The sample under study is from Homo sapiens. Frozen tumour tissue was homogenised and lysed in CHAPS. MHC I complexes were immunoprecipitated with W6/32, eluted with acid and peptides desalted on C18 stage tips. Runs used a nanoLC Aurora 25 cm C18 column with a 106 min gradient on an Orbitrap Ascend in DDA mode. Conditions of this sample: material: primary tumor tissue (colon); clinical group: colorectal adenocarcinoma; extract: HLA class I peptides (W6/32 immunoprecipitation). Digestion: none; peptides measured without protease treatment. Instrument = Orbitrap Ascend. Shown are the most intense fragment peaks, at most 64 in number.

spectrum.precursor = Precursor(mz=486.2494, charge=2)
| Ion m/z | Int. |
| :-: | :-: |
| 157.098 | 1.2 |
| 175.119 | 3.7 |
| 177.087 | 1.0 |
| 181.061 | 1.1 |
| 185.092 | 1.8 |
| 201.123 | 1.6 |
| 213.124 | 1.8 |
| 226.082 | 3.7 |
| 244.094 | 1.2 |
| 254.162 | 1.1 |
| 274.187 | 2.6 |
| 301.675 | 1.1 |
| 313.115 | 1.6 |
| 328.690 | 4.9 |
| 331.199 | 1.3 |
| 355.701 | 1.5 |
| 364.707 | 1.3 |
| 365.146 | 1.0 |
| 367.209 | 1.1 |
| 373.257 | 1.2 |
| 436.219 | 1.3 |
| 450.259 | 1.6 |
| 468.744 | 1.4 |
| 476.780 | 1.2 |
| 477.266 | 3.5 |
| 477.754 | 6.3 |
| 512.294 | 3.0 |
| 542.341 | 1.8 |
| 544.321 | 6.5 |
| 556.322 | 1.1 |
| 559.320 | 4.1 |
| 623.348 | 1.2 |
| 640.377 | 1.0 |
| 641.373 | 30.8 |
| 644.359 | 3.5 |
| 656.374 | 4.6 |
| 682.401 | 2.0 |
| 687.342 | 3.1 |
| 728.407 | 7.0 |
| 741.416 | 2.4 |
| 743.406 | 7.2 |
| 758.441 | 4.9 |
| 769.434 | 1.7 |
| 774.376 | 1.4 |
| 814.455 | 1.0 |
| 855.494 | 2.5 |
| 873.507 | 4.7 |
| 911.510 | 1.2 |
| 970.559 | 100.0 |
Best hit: ENSPGNVVR (very high)
Modified residues: none | Elemental formula: C39H66N14O15 | Error: +1.1 ppm | Source protein: Transmembrane glycoprotein NMB (GPNMB, Q14956) | Position in protein: 529-537 | Taxon: Homo sapiens | Measured neutral mass: 970.484 Da
Fragment ions: {"y1": 175.119, "b2-H2O": 226.082, "b2": 244.094, "y2": 274.187, "b3-H2O": 313.115, "y7-H2O 2+": 355.701, "y7 2+": 364.707, "y3": 373.257, "y5": 544.321, "y6": 641.373, "y7": 728.407}